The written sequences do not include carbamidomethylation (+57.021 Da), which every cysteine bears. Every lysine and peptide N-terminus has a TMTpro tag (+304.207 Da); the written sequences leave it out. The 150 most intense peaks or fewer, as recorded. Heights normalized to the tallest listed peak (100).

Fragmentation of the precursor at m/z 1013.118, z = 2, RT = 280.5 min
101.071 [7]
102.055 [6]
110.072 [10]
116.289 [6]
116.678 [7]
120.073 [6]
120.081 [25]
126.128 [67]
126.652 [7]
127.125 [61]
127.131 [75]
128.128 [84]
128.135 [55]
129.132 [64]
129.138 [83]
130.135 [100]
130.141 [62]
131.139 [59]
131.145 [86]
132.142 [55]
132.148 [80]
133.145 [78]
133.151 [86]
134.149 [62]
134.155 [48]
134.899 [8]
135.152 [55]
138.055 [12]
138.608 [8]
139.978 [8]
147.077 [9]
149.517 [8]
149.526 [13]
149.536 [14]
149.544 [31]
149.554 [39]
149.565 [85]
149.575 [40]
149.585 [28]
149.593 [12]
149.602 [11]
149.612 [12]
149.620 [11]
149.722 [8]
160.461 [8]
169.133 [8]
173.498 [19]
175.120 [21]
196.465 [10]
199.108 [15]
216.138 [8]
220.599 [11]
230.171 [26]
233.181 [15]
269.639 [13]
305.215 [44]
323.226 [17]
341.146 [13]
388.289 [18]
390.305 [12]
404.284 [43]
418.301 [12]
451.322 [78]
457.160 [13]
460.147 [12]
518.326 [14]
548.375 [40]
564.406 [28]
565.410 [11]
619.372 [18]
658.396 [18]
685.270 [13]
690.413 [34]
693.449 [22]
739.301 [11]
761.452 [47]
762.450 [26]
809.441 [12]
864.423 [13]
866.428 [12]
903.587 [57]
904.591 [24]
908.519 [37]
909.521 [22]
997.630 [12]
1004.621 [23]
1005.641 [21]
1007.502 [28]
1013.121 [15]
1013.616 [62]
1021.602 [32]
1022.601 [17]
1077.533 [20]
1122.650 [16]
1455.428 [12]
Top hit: VNTAAFLTPLELK (prob. 0.99)
Molecular formula: C82[13C]14H159N17[15N]4O25
Backbone bonds with an ion: 11 of 12
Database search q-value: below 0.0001
From protein: CD2-associated protein (Cd2ap, Q9JLQ0)
Location: 556-568
Neutral mass: 2024.221 Da
Order not shown by the fragments: P9-L10
Matched peaks: imm. E 102.055, imm. F 120.081, tag reporter 126.128, tag reporter 127.125, tag reporter 127.131, tag reporter 128.128, tag reporter 128.135, tag reporter 129.132, tag reporter 129.138, tag reporter 130.135, tag reporter 130.141, tag reporter 131.139, tag reporter 131.145, tag reporter 132.142, tag reporter 132.148, tag reporter 133.145, tag reporter 133.151, tag reporter 134.149, tag reporter 134.155, tag reporter 135.152, intact tag 305.215, b1 404.284, y1 451.322, b2 518.326, y2 564.406, y2 isotope 565.410, b3 619.372, b4 690.413, y3 693.449, b5 761.452, b5 isotope 762.450, y5 903.587, y5 isotope 904.591, b6 908.519, b6 isotope 909.521, prec 2+ 1013.121, b7 1021.602, b7 isotope 1022.601, b8 1122.650

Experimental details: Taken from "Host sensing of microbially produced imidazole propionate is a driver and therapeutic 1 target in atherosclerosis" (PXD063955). The material is from Mus musculus. Proteolysis was carried out with trypsin. Instrument used: Orbitrap Fusion. Fragmentation used: HCD.